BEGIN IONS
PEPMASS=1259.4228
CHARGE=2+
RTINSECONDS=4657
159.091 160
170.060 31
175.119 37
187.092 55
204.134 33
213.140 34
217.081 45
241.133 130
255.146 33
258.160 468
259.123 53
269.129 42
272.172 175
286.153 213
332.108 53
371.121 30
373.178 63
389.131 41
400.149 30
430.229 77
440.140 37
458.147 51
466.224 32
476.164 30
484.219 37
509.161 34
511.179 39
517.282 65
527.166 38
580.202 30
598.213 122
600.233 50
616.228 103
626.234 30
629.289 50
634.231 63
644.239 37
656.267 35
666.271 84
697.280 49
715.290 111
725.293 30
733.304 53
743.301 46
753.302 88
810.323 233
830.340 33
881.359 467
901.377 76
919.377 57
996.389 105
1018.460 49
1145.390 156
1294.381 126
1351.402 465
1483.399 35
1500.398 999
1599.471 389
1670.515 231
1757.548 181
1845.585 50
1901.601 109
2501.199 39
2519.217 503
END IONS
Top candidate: WVSEDGSSAVC[Methylthio]GC[Methylthio]C[Methylthio]DAGSC[Methylthio]SGTPR (near certain)
Modified residues: methylthio (MMTS) blocking on C11, methylthio (MMTS) blocking on C13, methylthio (MMTS) blocking on C14 and methylthio (MMTS) blocking on C19; Monoisotopic mass: 2516.8326 Da; Mass error: -0.6 ppm; Intensity explained: 69%; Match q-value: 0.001; Order not shown by the fragments: W1-V2, S3-D5, G6-S7, C19-T22
Marked peaks: [(1500.398, "y14"), (258.160, "a2"), (881.359, "y9"), (1351.402, "y13"), (1599.471, "y15"), (810.323, "y8"), (1670.515, "y16"), (286.153, "b2"), (1757.548, "y17"), (272.172, "y2"), (159.091, "imm(W)"), (1145.390, "y11"), (1294.381, "y12"), (1901.601, "y19"), (996.389, "y10"), (753.302, "y7"), (666.271, "y6"), (901.377, "b9-H2O"), (919.377, "b9"), (332.108, "SED internal"), (743.301, "b7-H2O"), (217.081, "SE internal"), (389.131, "SEDG internal"), (484.219, "b4-H2O"), (175.119, "y1"), (656.267, "b6-H2O"), (830.340, "b8-H2O"), (255.146, "y2-NH3")]

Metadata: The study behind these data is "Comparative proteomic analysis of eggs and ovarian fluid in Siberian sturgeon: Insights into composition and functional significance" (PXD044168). Species sampled: Acipenser baerii. Egg proteins extracted in urea/CHAPS lysis buffer; FASP digestion with TCEP/MMTS and trypsin; Evosep One 88 min gradient on C18 AQ column; Orbitrap Exploris 480 data-dependent acquisition, top 40, HCD NCE 30%. The proteins had been digested by trypsin. Note that the instrument was Orbitrap Exploris 480.